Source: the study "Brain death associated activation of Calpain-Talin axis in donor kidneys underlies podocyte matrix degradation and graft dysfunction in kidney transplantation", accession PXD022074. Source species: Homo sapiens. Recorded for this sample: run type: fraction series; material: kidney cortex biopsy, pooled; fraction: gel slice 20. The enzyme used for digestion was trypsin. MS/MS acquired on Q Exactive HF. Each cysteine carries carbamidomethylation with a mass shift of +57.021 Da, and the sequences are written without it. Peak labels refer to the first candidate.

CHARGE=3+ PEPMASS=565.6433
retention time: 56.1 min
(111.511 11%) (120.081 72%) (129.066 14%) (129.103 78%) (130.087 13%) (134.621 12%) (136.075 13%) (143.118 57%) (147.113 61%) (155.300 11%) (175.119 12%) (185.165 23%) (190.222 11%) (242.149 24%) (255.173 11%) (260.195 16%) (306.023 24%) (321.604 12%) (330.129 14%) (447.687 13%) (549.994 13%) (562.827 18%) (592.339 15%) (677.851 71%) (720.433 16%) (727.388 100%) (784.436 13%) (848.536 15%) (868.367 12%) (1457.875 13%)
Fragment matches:
120.081	imm F
129.066	b2
129.103	y1-18
130.087	y1-17
147.113	y1
242.149	b3
260.195	y2
330.129	int VDD
562.827	y9^2+
592.339	y5
677.851	y11^2+
720.433	y6
727.388	y12^2+
848.536	y7
Best hit: AGLVDDFEKKFNALK
Estimated probability: 99%
Modified residues: none